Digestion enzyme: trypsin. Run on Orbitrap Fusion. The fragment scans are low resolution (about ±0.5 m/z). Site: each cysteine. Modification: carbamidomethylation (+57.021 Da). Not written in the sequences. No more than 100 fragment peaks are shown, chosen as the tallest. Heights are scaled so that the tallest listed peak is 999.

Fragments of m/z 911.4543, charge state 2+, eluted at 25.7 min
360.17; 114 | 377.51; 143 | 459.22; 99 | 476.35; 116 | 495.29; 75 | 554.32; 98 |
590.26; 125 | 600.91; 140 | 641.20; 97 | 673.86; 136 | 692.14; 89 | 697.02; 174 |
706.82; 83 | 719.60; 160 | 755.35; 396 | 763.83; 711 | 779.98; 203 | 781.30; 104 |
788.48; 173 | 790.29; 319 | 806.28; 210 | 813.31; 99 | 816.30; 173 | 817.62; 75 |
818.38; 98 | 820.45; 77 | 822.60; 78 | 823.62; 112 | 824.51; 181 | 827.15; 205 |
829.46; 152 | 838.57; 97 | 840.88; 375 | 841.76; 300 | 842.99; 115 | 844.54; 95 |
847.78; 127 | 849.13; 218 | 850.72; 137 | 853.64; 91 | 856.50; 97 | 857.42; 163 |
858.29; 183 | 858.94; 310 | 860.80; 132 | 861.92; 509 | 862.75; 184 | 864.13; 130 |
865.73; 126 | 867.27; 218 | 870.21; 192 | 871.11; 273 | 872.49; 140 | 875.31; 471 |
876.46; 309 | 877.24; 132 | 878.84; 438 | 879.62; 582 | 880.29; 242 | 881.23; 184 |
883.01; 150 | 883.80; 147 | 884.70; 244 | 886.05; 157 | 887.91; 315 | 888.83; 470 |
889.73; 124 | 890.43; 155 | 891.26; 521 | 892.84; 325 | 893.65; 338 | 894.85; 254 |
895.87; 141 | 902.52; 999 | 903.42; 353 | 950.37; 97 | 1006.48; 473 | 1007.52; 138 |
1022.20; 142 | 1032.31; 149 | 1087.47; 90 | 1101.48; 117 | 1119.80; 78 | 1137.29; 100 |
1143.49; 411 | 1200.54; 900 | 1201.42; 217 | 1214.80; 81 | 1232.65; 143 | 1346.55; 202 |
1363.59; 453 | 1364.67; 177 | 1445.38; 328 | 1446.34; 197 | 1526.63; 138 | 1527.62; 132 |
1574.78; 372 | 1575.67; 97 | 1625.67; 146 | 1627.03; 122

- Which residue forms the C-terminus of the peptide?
  Lysine [K].

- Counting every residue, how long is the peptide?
  16 residues.

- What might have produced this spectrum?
  VPVYYGHSESINVETK (0.99)

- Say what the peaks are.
  y3-NH3 = 360.17; b4 = 459.22; y4 = 476.35; y5 = 590.26; y11++ = 600.91; y13++ = 763.83; y7 = 790.29; y14++ = 813.31; b7 = 816.30; y15++ = 861.92; precursor-H2O++ = 902.52; y9 = 1006.48; y9 isotope = 1007.52; b9 = 1032.31; b10-H2O = 1101.48; y10 = 1143.49; y11 = 1200.54; y11 isotope = 1201.42; b11 = 1232.65; b12 = 1346.55; y12 = 1363.59; y12 isotope = 1364.67; y13 = 1526.63; y13 isotope = 1527.62; b14 = 1574.78; b14 isotope = 1575.67; y14 = 1625.67

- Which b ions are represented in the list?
  b4, b7, b9, b11, b12 and b14.

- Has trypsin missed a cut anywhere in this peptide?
  There are none.

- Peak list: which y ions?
  y4, y5, y7, y9, y10, y11, y12, y13, y14 and y15.